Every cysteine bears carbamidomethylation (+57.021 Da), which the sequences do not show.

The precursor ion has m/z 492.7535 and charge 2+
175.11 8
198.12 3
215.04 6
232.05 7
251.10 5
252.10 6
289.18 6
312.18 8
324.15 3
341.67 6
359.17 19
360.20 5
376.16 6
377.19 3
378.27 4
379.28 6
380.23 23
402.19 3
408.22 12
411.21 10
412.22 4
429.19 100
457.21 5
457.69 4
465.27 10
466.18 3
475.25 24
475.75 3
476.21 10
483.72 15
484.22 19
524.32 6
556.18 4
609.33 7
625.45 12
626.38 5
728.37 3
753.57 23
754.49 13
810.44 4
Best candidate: ACGATIVHR
Probability: 99%
Elemental formula: C40H69N15O12S; Calculated monoisotopic mass: 983.4971 Da; Error: -4.7 ppm; Share of listed intensity explained: 30%; Backbone bonds with an ion: 8 of 8; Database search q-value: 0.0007; From protein: T-complex protein 1 subunit gamma (AB1Y20_007381, A0AB34IXD6); Position in protein: 328-336; Protein's organism: Prymnesium parvum; Observed mass: 983.492 Da; Residues whose order the peaks leave open: none
Annotation: 753.57 [y7+], 483.72 [precursor-H2O++], 754.49 [y7+ isotope], 625.45 [y5+], 411.21 [y3+], 312.18 [y2+], 175.11 [y1+], 232.05 [b2+], 524.32 [y4+], 289.18 [b3+], 457.21 [y8++], 626.38 [y5+ isotope], 412.22 [y3+ isotope], 810.44 [b8+], 556.18 [b6-H2O+]

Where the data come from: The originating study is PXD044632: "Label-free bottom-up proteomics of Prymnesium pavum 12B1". Biological source: Prymnesium parvum. Recorded for this sample: strain: 12B1; material: lyophilized cell pellet; extract: tryptic peptides (urea/SDS lysate). Protease: trypsin. Mass spectrometer: Orbitrap Fusion. Fragmentation method: CID. MS2 resolution: low (0.5 m/z tolerance).